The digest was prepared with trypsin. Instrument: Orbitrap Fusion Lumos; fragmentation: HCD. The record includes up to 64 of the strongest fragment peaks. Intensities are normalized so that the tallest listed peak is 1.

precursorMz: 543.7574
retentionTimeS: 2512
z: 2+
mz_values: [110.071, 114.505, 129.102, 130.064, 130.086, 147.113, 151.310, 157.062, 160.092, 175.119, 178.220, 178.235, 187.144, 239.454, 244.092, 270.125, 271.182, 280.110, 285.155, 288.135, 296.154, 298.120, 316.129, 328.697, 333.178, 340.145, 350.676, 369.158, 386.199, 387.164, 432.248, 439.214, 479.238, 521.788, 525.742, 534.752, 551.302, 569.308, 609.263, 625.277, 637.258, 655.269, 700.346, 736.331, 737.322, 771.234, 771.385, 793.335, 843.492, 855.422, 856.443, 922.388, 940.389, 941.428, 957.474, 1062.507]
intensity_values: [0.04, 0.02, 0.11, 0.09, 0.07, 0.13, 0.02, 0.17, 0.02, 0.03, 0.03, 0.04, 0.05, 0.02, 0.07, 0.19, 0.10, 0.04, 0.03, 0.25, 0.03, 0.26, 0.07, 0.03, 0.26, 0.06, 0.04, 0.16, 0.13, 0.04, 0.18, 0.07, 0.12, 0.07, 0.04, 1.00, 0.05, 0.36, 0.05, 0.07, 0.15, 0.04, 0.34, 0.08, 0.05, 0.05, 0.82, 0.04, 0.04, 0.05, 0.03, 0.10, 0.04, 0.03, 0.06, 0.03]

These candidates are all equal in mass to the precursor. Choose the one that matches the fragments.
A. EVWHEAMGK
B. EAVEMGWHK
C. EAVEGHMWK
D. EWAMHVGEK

D, EWAMHVGEK. For the b and y ions, the match counts are 4 for A, 4 for B, 4 for C and 15 for D.

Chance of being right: 0.99
Annotated peaks: 534.752 is prec-H2O++, 771.385 is y7, 569.308 is y5, 700.346 is y6, 298.120 is b2-H2O, 333.178 is y3, 288.135 is a2, 432.248 is y4, 369.158 is b3-H2O, 637.258 is b5-H2O, 386.199 is y7++, 147.113 is y1, 479.238 is y8++, 129.102 is y1-H2O, 922.388 is b8-H2O, 736.331 is b6-H2O, 316.129 is b2, 439.214 is internal-AMHV, 130.086 is y1-NH3, 957.474 is y8, 340.145 is internal-AMH, 551.302 is y5-H2O, 350.676 is y6++, 387.164 is b3, 110.071 is immonium H, 793.335 is b7-H2O, 940.389 is b8, 655.269 is b5, 285.155 is y5++